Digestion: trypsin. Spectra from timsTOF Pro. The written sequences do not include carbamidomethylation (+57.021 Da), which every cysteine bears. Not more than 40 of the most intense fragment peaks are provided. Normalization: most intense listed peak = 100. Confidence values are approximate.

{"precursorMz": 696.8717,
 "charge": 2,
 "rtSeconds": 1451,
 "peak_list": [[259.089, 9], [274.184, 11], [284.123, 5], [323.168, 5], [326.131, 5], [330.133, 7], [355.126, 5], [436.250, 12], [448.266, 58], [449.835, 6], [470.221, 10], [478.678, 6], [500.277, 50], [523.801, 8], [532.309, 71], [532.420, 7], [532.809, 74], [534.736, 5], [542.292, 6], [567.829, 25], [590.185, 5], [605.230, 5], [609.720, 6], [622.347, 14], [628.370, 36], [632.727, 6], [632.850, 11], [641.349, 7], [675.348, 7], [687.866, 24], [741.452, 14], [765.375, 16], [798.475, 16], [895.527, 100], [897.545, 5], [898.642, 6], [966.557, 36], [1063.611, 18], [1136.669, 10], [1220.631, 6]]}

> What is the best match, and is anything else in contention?
EEAPAPGIKPEVR [confident, 99%]

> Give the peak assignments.
259.09 b2, 274.18 y2, 323.17 int(PAPG), 436.25 int(PAPGI), 448.27 y8++, 500.28 y4, 523.80 y10-NH3++, 532.31 y10++, 532.81 y10++ M+1, 567.83 y11++, 622.35 int(PGIKPE), 628.37 y5, 687.87 prec-H2O++, 741.45 y6, 765.38 b8, 798.48 y7, 895.53 y8, 966.56 y9, 1063.61 y10

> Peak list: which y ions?
y2, y4, y5, y6, y7, y8, y9, y10 and y11.

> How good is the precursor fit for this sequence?
Referenced to the computed m/z of 696.8777, the error is -8.6 ppm.